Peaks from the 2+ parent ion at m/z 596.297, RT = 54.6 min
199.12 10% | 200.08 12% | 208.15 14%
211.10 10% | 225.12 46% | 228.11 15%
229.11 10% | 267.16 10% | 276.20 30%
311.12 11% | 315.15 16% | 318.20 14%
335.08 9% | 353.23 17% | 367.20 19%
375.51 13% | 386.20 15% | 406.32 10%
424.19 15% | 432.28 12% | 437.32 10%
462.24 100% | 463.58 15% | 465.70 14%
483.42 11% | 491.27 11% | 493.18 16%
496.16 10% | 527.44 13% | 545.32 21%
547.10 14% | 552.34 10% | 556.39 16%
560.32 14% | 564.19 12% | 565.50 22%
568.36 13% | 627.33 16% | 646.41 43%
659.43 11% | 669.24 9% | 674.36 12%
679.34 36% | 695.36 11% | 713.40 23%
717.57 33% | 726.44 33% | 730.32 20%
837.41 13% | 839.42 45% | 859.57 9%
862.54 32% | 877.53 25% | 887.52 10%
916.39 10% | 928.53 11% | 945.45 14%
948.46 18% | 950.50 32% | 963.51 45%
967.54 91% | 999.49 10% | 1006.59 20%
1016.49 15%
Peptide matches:
1. ANEC[Carbamidomethyl]AAISVTR: 0.99
Elemental formula: C47H82N16O18S | Monoisotopic mass: 1190.5714 Da | Backbone bonds with an ion: 6 of 10 | Precursor neutral mass: 1190.579 Da | Order taken from the database: A1-N2, A6-I7, S8-V9, T10-R11
Explained peaks:
276.20: y2
315.15: b3
462.24: y4
646.41: y6
717.57: y7
730.32: b7
877.53: y8
916.39: b9
999.49: b10-H2O
1006.59: y9

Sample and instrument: Sample: Leishmania donovani. Deep proteome profiling of Leishmania donovani HU3 promastigotes used for proteogenomic re-annotation of the genome, including new protein-coding genes, N-terminal extensions and post-translational modifications. A single cultured sample was digested by different procedures (S-Trap or in-gel, trypsin or chymotrypsin) and analysed by LC-MS/MS; there are no experimental groups. Protease used: trypsin. These spectra were measured on LTQ Orbitrap Velos. Fragments were measured at unit resolution, so match them within 0.5 m/z.